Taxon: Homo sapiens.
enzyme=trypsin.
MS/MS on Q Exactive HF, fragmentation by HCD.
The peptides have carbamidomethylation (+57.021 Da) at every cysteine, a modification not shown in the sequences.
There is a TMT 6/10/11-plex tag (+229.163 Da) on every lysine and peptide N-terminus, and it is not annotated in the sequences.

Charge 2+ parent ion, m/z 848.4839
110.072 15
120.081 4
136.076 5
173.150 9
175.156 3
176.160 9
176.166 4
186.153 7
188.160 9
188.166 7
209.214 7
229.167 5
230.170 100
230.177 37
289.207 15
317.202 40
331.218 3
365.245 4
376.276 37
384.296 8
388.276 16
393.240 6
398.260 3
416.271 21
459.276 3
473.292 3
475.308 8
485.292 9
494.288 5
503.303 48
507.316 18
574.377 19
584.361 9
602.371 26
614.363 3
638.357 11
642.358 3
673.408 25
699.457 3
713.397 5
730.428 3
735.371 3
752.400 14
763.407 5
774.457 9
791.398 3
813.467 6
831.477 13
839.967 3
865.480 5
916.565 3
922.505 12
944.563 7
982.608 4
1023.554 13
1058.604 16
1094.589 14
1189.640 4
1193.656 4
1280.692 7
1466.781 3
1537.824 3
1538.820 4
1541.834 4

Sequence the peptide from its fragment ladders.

The 2+ precursor ion, m/z 848.4839, has neutral mass 1694.953 Da.

y fragments, read from the C-terminus, starting with one water and one proton (19.018):
y1 376.276: +357.258 = K(+229.16)
y2 507.316: +131.040 = M
y3 638.357: +131.041 = M
y4 752.400: +114.043 = N
y5 865.480: +113.080 = L/I
y6 922.505: +57.025 = G
y7 1023.554: +101.049 = T
y8 1094.589: +71.035 = A
y9 1193.656: +99.067 = V
y10 1280.692: +87.036 = S
MH+ exceeds the last y ion by 415.27, corresponding to a gap, perhaps S + V, after taking off the terminal +229.16

b series (read from the N-terminus; start 1.007, a proton):
b1 317.202: +316.195 = S with the terminal +229.16
b2 416.271: +99.069 = V
b3 503.303: +87.032 = S
b4 602.371: +99.068 = V
b5 673.408: +71.037 = A
b6 774.457: +101.049 = T
b7 831.477: +57.020 = G
b8 944.563: +113.086 = L/I
b9 1058.604: +114.041 = N
b10 1189.640: +131.036 = M
From the last b ion to the whole peptide (MH+, less water): 488.31 = a gap, perhaps K(+229.16) + M

The peptide comes out as SVSVATGLNMMK, calculated mass 1694.946 Da. Telling L from I takes more than these masses.

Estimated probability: 99%
Explained peaks: 376.276 [y1+], 507.316 [y2+], 638.357 [y3+], 752.400 [y4+], 865.480 [y5+], 922.505 [y6+], 1023.554 [y7+], 1094.589 [y8+], 1193.656 [y9+], 1280.692 [y10+], 317.202 [b1+], 416.271 [b2+], 503.303 [b3+], 602.371 [b4+], 673.408 [b5+], 774.457 [b6+], 831.477 [b7+], 944.563 [b8+], 1058.604 [b9+], 1189.640 [b10+], 735.371 [y4-NH3+], 398.260 [b2-H2O+], 485.292 [b3-H2O+], 584.361 [b4-H2O+], 813.467 [b7-H2O+], 289.207 [a1+], 388.276 [a2+], 475.308 [a3+], 574.377 [a4+], 916.565 [a8+], 839.967 [precursor-NH3++], 230.170 [whole tag]